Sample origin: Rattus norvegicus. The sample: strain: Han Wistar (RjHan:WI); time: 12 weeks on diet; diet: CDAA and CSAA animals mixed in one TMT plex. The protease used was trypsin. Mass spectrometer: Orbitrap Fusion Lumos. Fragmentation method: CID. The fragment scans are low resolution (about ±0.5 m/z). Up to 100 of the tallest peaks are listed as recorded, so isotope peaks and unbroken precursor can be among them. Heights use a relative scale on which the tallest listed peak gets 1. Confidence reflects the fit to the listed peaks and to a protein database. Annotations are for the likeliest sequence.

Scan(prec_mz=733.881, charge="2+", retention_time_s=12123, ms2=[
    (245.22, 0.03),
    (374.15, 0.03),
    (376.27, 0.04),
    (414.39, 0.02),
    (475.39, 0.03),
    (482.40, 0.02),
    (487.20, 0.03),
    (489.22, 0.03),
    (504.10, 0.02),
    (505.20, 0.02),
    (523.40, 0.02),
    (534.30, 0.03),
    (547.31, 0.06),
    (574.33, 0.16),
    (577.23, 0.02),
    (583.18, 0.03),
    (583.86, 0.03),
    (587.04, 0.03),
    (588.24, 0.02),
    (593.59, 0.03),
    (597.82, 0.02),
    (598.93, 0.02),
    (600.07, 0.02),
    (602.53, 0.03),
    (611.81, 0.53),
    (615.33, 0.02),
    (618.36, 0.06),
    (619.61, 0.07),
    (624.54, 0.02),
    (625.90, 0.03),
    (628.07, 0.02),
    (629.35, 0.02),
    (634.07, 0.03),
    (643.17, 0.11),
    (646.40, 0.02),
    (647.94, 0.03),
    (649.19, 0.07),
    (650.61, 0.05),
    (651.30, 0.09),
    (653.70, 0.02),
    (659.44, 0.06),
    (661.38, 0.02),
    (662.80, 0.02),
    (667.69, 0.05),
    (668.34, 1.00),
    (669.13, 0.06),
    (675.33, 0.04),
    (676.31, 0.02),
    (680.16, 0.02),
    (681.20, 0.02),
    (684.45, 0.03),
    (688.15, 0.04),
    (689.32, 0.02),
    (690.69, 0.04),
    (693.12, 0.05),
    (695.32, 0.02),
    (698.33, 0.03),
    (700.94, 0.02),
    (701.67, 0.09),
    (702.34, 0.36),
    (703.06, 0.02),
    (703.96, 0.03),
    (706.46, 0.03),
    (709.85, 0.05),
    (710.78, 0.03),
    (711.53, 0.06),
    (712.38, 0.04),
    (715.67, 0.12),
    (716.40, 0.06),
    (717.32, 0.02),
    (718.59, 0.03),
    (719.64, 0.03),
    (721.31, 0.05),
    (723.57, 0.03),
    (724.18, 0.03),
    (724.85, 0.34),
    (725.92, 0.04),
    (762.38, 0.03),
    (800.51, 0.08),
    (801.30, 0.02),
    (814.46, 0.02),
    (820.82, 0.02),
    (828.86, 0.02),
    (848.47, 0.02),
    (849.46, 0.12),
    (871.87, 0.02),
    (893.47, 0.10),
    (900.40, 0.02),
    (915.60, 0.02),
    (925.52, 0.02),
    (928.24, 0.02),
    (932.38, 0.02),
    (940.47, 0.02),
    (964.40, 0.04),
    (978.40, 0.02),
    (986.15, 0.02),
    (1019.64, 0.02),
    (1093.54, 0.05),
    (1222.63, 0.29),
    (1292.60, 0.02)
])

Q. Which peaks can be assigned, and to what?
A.
| m/z | ion |
|---|---|
| 724.85 | parent-H2O++ |
| 1222.63 | b9 |
| 574.33 | b4 |
| 849.46 | b6 |
| 893.47 | y7 |
| 618.36 | y5 |
| 1093.54 | b8 |
| 964.40 | b7 |
| 245.22 | y2 |
| 374.15 | y3 |
| 475.39 | b3 |

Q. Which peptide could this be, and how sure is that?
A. {"(tmt)-STGVFQDEELL": "99%"}

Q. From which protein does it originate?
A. WASH complex subunit 2 (Washc2, Q80X08), residues 829 to 839 (shared; other genes: 2).